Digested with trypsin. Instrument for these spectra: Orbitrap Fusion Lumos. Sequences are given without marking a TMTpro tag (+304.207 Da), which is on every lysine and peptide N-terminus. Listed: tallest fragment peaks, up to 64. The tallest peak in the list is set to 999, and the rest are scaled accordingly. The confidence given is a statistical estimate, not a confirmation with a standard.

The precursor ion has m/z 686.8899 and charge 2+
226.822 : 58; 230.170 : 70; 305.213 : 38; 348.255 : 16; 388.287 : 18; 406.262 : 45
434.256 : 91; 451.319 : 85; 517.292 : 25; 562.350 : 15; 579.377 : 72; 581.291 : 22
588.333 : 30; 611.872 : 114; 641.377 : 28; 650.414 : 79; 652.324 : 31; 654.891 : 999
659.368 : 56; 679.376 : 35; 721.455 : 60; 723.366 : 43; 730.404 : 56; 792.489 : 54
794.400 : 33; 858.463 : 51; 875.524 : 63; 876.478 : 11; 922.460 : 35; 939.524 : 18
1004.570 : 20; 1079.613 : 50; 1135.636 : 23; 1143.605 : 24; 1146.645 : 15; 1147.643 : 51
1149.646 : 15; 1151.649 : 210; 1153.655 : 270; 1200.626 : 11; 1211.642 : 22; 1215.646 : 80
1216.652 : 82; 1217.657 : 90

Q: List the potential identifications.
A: EM[+15.9949]AAAQK
Estimated confidence: secure
Close rivals: n/a

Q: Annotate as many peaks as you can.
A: tag ion (305.21), a1 (406.26), b1 (434.26), y1 (451.32), b2-CH4SO (517.29), y2-NH3 (562.35), y2 (579.38), b2 (581.29), b3-CH4SO (588.33), y3 (650.41), b3 (652.32), precursor-CH4SO++ (654.89), b4-CH4SO (659.37), y4 (721.46), b4 (723.37), b5-CH4SO (730.40), y5 (792.49), b5 (794.40), b6-CH4SO (858.46), y6-CH4SO (875.52), b6 (922.46), y6 (939.52)

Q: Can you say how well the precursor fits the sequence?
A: The calculated m/z comes out at 686.8911, for an error of -1.8 ppm.

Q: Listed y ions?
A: y1, y2, y3, y4, y5 and y6.

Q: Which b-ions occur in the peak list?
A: b1, b2, b3, b4, b5 and b6.